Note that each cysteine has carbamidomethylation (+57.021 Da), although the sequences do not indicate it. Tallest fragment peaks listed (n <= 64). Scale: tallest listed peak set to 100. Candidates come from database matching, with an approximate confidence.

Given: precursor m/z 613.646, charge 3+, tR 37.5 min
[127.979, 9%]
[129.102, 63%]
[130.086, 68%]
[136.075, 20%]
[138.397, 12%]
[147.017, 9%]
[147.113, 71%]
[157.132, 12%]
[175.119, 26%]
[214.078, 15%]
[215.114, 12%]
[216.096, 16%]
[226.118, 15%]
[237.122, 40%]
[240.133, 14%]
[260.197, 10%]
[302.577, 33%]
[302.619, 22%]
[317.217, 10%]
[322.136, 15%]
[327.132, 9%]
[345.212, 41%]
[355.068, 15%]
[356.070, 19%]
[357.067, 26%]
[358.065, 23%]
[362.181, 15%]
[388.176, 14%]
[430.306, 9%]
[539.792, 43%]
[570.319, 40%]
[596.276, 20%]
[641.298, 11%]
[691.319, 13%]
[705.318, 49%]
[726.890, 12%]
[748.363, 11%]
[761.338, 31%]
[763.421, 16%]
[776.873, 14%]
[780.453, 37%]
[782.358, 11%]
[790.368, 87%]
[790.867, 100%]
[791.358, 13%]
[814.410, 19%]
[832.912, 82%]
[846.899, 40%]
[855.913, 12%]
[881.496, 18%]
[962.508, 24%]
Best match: ACRPFEYRAEELGLK, 0.90
Modifications: only the fixed ones
Molecular formula: C81H127N23O24S
Monoisotopic mass: 1837.9145 Da
Matched intensity: 45%
Protein match: HypA-like protein (ASPBRDRAFT_45694, A0A1L9UCH5)
Precursor neutral mass: 1837.916 Da
Order not fixed by the main ion series: A1-R3, P4-E6, Y7-E11
Peak identities: 129.102 [y1-18], 130.086 [y1-17], 136.075 [imm Y], 147.113 [y1], 260.197 [y2], 317.217 [y3], 388.176 [b3], 430.306 [y4], 539.792 [y9^2+], 705.318 [b11^2+], 761.338 [b6], 790.368 [b13^2+], 790.867 [b13^2+ M+1], 846.899 [b14^2+]

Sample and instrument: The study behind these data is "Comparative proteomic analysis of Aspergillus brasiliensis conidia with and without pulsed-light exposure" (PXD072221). Species of origin: Aspergillus brasiliensis CBS 101740. Sample details: strain: CBS 101740; material: conidia; treatment: untreated control; dose: 0 J/cm2. The peptides come from proteins digested with trypsin. The instrument was Q Exactive HF.